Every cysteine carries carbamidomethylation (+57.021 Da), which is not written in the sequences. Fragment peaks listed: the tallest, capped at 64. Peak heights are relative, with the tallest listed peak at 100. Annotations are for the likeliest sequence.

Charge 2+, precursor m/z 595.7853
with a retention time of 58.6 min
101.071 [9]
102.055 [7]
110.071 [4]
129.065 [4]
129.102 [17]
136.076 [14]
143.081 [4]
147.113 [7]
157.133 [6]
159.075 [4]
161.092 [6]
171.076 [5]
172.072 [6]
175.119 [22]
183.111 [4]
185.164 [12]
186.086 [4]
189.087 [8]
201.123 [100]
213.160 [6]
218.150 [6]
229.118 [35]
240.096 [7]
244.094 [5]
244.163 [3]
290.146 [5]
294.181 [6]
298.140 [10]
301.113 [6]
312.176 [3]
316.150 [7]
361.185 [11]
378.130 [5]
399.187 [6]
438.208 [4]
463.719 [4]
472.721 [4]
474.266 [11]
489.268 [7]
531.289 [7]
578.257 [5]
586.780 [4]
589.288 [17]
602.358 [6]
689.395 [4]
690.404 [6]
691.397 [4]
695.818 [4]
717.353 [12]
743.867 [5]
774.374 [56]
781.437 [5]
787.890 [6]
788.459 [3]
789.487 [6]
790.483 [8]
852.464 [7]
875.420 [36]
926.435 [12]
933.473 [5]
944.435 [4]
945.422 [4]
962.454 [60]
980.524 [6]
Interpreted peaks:
mz,ion
175.119,y1
290.146,y2
361.185,y3
474.266,y4
589.288,y5
717.353,y6
774.374,y7
875.420,y8
962.454,y9
229.118,b2
316.150,b3
944.435,y9-H2O
945.422,y9-NH3
472.721,y9-H2O 2+
298.140,b3-H2O
399.187,b4-H2O
201.123,a2
586.780,prec-H2O 2+
159.075,TG internal
161.092,ST-CO internal
171.076,ST-H2O internal
186.086,GQ internal
189.087,ST internal
244.094,QD internal
301.113,GQD internal
101.071,imm Q
Rank 1: DLSTGQDLADR
Conf.: 0.99
Modifications: none | Molecular formula: C47H79N15O21 | Share of listed intensity explained: 66% | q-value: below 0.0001 | Measured neutral mass: 1189.556 Da | Residues the ladder does not order: D1-L2

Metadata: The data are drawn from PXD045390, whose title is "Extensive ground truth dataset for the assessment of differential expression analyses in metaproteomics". Proteolysis: trypsin. The mass spectrometer used was Orbitrap Exploris 480, with HCD as the fragmentation method.